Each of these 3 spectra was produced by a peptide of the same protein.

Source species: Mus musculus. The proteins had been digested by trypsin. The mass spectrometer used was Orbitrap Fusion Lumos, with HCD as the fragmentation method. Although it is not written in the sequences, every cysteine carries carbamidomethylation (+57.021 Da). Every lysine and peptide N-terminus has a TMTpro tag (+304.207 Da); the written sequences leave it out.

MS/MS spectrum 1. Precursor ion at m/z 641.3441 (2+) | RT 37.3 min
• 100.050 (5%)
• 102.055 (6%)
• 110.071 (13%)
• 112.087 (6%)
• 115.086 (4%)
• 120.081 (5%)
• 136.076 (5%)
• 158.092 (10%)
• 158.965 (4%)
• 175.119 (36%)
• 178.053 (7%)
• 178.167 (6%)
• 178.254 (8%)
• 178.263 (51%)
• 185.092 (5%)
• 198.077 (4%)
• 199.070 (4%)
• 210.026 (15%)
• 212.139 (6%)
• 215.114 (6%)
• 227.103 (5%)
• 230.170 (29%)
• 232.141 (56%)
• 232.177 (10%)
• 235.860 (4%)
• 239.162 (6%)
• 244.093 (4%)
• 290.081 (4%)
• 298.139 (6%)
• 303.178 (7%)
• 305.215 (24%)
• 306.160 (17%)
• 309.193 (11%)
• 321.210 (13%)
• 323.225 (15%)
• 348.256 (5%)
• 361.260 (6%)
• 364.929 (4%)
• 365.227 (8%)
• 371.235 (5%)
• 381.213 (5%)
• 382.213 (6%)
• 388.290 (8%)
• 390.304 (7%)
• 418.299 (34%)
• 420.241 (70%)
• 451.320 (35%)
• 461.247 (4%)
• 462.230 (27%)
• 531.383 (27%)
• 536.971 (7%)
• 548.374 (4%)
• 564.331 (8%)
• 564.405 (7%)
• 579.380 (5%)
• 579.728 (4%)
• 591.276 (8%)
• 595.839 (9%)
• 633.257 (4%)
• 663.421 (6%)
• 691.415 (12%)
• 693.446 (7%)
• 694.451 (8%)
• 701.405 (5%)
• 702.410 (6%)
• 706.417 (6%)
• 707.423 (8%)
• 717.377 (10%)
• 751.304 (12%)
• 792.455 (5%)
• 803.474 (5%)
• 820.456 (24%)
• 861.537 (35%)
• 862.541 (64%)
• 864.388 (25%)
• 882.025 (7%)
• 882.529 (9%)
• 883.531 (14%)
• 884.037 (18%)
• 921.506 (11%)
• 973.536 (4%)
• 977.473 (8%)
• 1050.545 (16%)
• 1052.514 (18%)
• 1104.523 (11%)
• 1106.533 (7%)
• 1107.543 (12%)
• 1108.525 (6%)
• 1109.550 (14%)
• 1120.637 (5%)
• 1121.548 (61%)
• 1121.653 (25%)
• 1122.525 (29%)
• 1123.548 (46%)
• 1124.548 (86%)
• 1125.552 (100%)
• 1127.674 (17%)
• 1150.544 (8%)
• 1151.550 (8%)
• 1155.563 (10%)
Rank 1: LLCETEGR
ID confidence: 99%
Peak assignments: 102.055 (imm E) | 112.087 (imm R-NH3) | 158.092 (y(1)-NH3) | 175.119 (y(1)) | 215.114 (y(2)-NH3) | 232.141 (y(2)) | 305.215 (intact tag) | 390.304 (a(1)) | 418.299 (b(1)) | 462.230 (y(4)) | 531.383 (b(2)) | 591.276 (y(5)) | 663.421 (a(3)) | 691.415 (b(3)) | 751.304 (y(6)) | 820.456 (b(4)) | 864.388 (y(7)) | 921.506 (b(5)) | 1050.545 (b(6))

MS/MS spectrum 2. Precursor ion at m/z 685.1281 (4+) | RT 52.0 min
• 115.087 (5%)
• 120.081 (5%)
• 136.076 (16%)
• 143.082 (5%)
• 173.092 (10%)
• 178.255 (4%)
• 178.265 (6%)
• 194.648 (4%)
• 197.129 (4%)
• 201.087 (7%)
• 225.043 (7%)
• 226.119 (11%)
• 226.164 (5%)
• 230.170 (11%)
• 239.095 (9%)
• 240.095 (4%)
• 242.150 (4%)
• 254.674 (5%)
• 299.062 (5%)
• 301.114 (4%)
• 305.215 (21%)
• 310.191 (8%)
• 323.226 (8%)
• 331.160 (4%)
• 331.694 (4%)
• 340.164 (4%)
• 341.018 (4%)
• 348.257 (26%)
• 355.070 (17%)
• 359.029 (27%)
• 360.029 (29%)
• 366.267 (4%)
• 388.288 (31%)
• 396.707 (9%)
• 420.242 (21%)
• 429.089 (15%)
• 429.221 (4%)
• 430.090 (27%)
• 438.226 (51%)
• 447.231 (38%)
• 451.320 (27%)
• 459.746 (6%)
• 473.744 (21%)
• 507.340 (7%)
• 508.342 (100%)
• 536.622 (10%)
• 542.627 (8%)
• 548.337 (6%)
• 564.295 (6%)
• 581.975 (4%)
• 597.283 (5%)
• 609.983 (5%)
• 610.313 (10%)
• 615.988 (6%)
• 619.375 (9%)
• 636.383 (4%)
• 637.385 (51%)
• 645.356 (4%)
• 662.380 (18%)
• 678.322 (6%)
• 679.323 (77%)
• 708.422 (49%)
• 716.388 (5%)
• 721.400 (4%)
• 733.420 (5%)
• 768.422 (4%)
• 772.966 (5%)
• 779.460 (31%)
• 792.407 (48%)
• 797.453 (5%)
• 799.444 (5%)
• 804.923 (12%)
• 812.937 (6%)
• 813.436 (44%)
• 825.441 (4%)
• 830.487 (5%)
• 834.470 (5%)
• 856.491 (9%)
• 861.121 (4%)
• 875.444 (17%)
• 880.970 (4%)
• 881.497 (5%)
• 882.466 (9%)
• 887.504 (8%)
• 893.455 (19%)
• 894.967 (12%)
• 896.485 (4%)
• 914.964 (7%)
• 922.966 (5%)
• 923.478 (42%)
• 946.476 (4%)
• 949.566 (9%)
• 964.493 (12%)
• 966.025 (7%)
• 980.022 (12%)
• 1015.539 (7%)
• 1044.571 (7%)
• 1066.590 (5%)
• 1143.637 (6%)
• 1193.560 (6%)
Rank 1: DGSDITANDKYGLAAEGK
ID confidence: 99%
Peak assignments: 115.087 (internal AA-CO) | 136.076 (imm Y) | 143.082 (internal AA) | 173.092 (internal TA) | 201.087 (internal AE) | 226.164 (y(1)²⁺) | 242.150 (internal GLA) | 254.674 (y(2)²⁺) | 301.114 (internal AND) | 305.215 (intact tag) | 310.191 (y(3)-H2O²⁺) | 420.242 (b(1)) | 451.320 (y(1)) | 508.342 (y(2)) | 548.337 (internal DK) | 564.295 (b(3)) | 619.375 (y(3)-H2O) | 637.385 (y(3)) | 662.380 (internal NDK) | 679.323 (b(4)) | 708.422 (y(4)) | 733.420 (internal ANDK) | 768.422 (internal DKYG) | 772.966 (y(9)²⁺) | 779.460 (y(5)) | 792.407 (b(5)) | 804.923 (b(10)-NH3²⁺) | 813.436 (b(10)²⁺) | 825.441 (internal NDKY) | 830.487 (y(10)²⁺) | 875.444 (b(6)-H2O) | 887.504 (y(11)²⁺) | 893.455 (b(6)) | 894.967 (b(11)²⁺) | 914.964 (b(12)-NH3²⁺) | 923.478 (b(12)²⁺) | 946.476 (b(7)-H2O) | 949.566 (y(7)) | 964.493 (b(7)) | 980.022 (b(13)²⁺) | 1015.539 (b(14)²⁺) | 1193.560 (b(9))

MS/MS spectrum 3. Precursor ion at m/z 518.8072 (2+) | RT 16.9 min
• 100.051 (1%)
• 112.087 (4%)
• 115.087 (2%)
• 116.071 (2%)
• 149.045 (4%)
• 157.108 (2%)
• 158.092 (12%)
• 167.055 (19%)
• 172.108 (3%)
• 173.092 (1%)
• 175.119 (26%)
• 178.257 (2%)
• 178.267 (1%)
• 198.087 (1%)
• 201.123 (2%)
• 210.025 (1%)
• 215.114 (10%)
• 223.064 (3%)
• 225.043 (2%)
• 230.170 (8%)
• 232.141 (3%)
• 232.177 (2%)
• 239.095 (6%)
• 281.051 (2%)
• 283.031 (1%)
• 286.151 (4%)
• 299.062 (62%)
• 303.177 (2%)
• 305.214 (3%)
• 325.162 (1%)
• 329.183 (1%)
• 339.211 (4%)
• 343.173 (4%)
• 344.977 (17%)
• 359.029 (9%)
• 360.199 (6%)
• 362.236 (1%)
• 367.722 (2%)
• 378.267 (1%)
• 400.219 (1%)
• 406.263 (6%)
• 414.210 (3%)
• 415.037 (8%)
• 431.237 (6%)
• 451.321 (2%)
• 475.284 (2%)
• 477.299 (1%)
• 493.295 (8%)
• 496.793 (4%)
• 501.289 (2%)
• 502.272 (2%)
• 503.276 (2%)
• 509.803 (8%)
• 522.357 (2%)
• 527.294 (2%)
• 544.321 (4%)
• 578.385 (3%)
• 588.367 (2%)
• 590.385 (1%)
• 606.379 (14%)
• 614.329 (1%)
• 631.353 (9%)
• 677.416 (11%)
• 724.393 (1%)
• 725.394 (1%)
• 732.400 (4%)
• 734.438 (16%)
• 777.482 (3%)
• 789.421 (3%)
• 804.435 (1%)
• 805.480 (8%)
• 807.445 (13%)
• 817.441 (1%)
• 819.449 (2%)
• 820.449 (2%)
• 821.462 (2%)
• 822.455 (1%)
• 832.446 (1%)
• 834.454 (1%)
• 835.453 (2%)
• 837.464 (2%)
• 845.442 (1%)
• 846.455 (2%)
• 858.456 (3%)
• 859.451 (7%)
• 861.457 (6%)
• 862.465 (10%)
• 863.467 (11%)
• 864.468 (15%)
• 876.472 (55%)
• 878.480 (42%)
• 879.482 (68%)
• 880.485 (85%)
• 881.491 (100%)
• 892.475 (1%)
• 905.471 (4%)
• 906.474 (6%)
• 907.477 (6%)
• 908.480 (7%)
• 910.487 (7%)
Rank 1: TSLAGAGR
ID confidence: 99%
Peak assignments: 112.087 (imm R-NH3) | 157.108 (y(1)-H2O) | 158.092 (y(1)-NH3) | 175.119 (y(1)) | 215.114 (y(2)-NH3) | 232.141 (y(2)) | 286.151 (y(3)-NH3) | 303.177 (y(3)) | 305.214 (intact tag) | 329.183 (internal SLAG) | 343.173 (y(4)-NH3) | 360.199 (y(4)) | 378.267 (a(1)) | 406.263 (b(1)) | 414.210 (y(5)-NH3) | 431.237 (y(5)) | 475.284 (b(2)-H2O) | 493.295 (b(2)) | 509.803 (prec-H2O²⁺) | 527.294 (y(6)-NH3) | 544.321 (y(6)) | 578.385 (a(3)) | 588.367 (b(3)-H2O) | 606.379 (b(3)) | 614.329 (y(7)-NH3) | 631.353 (y(7)) | 677.416 (b(4)) | 734.438 (b(5)) | 777.482 (a(6)) | 805.480 (b(6))

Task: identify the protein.
Myosin-binding protein C, cardiac-type (Mybpc3, O70468).

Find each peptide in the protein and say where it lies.
DGSDITANDKYGLAAEGK (45-62), TSLAGAGR (272-279), LLCETEGR (713-720).

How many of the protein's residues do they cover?
Coverage by residue: 34 of 1270 (3%).